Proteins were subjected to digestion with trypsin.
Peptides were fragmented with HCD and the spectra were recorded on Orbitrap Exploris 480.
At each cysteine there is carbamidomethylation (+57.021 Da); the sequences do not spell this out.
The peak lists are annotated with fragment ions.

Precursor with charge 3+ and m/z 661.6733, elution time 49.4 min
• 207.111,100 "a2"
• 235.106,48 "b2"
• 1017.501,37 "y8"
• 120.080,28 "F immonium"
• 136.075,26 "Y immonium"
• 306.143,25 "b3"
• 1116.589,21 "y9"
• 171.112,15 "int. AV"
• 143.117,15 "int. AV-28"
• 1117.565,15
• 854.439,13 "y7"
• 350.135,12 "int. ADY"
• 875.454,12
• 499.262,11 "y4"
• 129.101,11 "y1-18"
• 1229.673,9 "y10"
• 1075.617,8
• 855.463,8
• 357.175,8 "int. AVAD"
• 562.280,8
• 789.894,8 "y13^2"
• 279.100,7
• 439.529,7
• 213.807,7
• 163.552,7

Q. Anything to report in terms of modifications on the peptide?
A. Nope.

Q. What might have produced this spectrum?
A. SFAVADYLVYNLQHTNK - near certain

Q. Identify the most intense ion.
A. The ion a2 accounts for m/z 207.111: the first 2 residues (SF), charge 1+, minus CO.

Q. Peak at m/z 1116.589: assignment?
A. m/z 1116.589 is assigned as y9, that is, the last 9 residues (VYNLQHTNK), charge 1+.